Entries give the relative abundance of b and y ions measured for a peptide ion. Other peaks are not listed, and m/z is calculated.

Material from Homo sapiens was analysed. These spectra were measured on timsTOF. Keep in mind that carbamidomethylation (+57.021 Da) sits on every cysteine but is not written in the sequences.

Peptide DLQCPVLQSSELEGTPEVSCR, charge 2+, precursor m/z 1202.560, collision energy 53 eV
357.177 <32> = b3;
422.182 <51> = y3;
517.208 <48> = b4;
521.250 <69> = y4;
614.260 <34> = b5;
713.329 <36> = b6;
747.345 <100> = y6;
826.413 <39> = b7;
848.393 <20> = y7;
905.415 <49> = y8;
954.471 <19> = b8;
1034.457 <69> = y9;
1041.503 <12> = b9;
1128.535 <37> = b10;
1147.541 <59> = y10;
1257.578 <15> = b11;
1276.584 <9> = y11;
1363.616 <54> = y12;
1450.648 <17> = y13;
1578.706 <16> = y14;
1657.774 <6> = b15

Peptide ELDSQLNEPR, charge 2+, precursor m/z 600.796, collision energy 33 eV
272.172 <33> = y2;
401.214 <33> = y3;
515.257 <29> = y4;
573.251 <48> = b5;
628.341 <31> = y5;
756.400 <56> = y6;
800.378 <31> = b7;
843.432 <35> = y7;
929.421 <35> = b8;
958.459 <100> = y8;
1026.474 <38> = b9

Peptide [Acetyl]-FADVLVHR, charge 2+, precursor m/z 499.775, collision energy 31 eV
312.178 <35> = y2;
376.150 <100> = b3;
411.246 <99> = y3;
475.219 <49> = b4;
524.330 <63> = y4;
588.303 <33> = b5;
623.399 <65> = y5;
738.426 <35> = y6;
809.463 <27> = y7

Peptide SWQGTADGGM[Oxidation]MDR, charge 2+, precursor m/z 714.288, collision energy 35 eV
274.119 <58> = b2;
402.177 <47> = b3;
421.186 <82> = y3;
560.246 <80> = b5;
625.243 <8> = y5;
682.265 <99> = y6;
797.292 <100> = y7;
868.329 <46> = y8;
969.376 <50> = y9;
1007.389 <50> = b10;
1026.398 <61> = y10;
1138.429 <53> = b11;
1154.457 <42> = y11

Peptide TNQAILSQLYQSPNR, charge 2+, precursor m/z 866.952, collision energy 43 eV
344.156 <74> = b3;
386.215 <53> = y3;
415.194 <83> = b4;
473.247 <54> = y4;
528.278 <39> = b5;
601.305 <66> = y5;
641.362 <62> = b6;
764.369 <100> = y6;
856.452 <64> = b8;
877.453 <42> = y7;
969.536 <7> = b9;
1005.511 <37> = y8;
1092.543 <25> = y9;
1205.627 <14> = y10;
1318.711 <8> = y11;
1389.749 <52> = y12

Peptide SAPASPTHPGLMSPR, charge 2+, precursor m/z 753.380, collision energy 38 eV
256.129 <97> = b3;
359.204 <15> = y3;
414.198 <30> = b5;
660.350 <85> = y6;
749.358 <62> = b8;
757.403 <100> = y7;
894.461 <54> = y8;
995.509 <68> = y9;
1092.562 <66> = y10

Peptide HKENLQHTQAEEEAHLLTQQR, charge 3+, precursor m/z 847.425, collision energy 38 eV
395.204 <81> = b3;
431.236 <64> = y3;
448.259 <100> = y7^2+;
645.368 <86> = y5;
658.821 <97> = b11^2+;
723.342 <53> = b12^2+;
758.452 <54> = y6;
887.448 <41> = b7;
895.511 <34> = y7;
948.453 <47> = b16^2+;
966.548 <40> = y8;
1073.535 <44> = y18^2+;
1116.554 <40> = b9;
1138.057 <60> = y19^2+;
1202.104 <19> = y20^2+

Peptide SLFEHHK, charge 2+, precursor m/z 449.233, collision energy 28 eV
284.172 <90> = y2;
421.231 <61> = y3;
550.273 <36> = y4;
614.293 <38> = b5;
697.342 <100> = y5

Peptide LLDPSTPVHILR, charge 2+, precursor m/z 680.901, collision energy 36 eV
227.175 <5> = b2;
342.202 <19> = b3;
401.287 <59> = y3;
439.255 <37> = b4;
538.346 <36> = y4;
734.467 <100> = y6;
835.515 <14> = y7;
922.547 <21> = y8;
960.515 <29> = b9;
1019.600 <36> = y9;
1134.627 <17> = y10